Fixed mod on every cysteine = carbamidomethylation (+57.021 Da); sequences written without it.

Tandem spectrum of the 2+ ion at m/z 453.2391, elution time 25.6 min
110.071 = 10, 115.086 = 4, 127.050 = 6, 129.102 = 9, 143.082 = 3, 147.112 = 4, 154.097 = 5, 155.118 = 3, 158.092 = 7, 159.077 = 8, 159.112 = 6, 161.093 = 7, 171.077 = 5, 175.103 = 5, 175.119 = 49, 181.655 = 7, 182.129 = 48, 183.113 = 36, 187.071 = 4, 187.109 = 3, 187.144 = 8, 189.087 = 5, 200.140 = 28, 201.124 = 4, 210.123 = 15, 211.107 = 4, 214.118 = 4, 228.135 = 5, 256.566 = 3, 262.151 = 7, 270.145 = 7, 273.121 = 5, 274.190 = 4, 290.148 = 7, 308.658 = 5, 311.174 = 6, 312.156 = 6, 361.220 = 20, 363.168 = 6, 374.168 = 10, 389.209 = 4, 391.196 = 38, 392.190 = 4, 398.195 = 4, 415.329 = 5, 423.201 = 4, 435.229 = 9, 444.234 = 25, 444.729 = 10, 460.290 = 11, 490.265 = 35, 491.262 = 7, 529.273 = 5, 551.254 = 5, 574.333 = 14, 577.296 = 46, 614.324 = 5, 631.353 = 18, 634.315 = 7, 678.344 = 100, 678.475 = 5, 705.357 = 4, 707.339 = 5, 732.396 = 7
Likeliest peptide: QVTSVTDR - firm
Chemical formula: C36H64N12O15 | Calculated monoisotopic mass: 904.4614 Da | Intensity explained: 61% | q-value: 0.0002 | Protein match: ESX-1 secretion system protein EccCa1 (eccCa1, P9WNB3) | Location: 373-380 | Organism: Mycobacterium tuberculosis | Neutral mass: 904.464 Da | Order not fixed by the main ion series: none
Peak annotations:
110.071 = 10 ?, 115.086 = 4 ?, 127.050 = 6 ?, 129.102 = 9 ?, 143.082 = 3 ?, 147.112 = 4 ?, 154.097 = 5 ?, 155.118 = 3 ?, 158.092 = 7 y1-NH3, 159.077 = 8 ?, 159.112 = 6 internal SV-CO, 161.093 = 7 internal TS-CO, 171.077 = 5 internal TS-H2O, 175.103 = 5 ?, 175.119 = 49 y1, 181.655 = 7 ?, 182.129 = 48 ?, 183.113 = 36 internal VT-H2O, 187.071 = 4 ?, 187.109 = 3 internal SV, 187.144 = 8 ?, 189.087 = 5 internal TS, 200.140 = 28 a2, 201.124 = 4 internal VT, 210.123 = 15 b2-H2O, 211.107 = 4 b2-NH3, 214.118 = 4 ?, 228.135 = 5 b2, 256.566 = 3 ?, 262.151 = 7 ?, 270.145 = 7 ?, 273.121 = 5 y2-NH3, 274.190 = 4 ?, 290.148 = 7 y2, 308.658 = 5 ?, 311.174 = 6 b3-H2O, 312.156 = 6 b3-NH3, 361.220 = 20 ?, 363.168 = 6 ?, 374.168 = 10 y3-NH3, 389.209 = 4 y7²⁺, 391.196 = 38 y3, 392.190 = 4 ?, 398.195 = 4 ?, 415.329 = 5 ?, 423.201 = 4 ?, 435.229 = 9 ?, 444.234 = 25 p-H2O²⁺, 444.729 = 10 p-NH3²⁺, 460.290 = 11 ?, 490.265 = 35 y4, 491.262 = 7 ?, 529.273 = 5 ?, 551.254 = 5 ?, 574.333 = 14 ?, 577.296 = 46 y5, 614.324 = 5 ?, 631.353 = 18 ?, 634.315 = 7 ?, 678.344 = 100 y6, 678.475 = 5 ?, 705.357 = 4 ?, 707.339 = 5 ?, 732.396 = 7 ?
Probably co-isolated: GDTGNVSVR (2+, m/z 452.73): y2 274.190, y3 361.220, y4 460.290, y5 574.333, y6 631.353

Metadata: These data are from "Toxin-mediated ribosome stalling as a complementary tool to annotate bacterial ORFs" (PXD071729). The sample was obtained from Mycobacterium tuberculosis H37Rv. Protease used: trypsin. These spectra were measured on Orbitrap Eclipse.